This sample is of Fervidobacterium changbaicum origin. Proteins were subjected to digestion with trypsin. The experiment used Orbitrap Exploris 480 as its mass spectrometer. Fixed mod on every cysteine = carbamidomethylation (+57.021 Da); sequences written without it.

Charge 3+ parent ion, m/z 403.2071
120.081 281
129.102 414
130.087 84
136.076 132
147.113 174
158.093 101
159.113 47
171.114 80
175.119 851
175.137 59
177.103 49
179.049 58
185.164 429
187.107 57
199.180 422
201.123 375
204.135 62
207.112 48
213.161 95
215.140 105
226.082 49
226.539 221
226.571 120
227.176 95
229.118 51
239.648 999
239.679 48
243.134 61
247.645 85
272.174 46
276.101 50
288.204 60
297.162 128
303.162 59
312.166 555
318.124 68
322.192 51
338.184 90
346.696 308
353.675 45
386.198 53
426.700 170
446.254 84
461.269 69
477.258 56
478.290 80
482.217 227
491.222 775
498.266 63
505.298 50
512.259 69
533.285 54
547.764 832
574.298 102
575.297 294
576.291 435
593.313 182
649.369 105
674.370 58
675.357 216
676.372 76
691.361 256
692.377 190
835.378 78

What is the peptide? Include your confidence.
LLENDERYR
Assignment confidence: 99%

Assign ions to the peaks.
136.076 (imm(Y)); 158.093 (y1-NH3); 175.119 (y1); 199.180 (a2); 227.176 (b2); 247.645 (y3++); 303.162 (y4-H2O++); 312.166 (y4++); 338.184 (y2); 426.700 (y6++); 477.258 (y3-NH3); 482.217 (y7-H2O++); 491.222 (y7++); 547.764 (y8++)

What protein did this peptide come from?
Glycosyltransferase family 2 protein (CBS1_06790, A0ABX5QT46), residues 768 to 776.

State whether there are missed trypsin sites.
n = 1; after R7.

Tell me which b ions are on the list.
b2.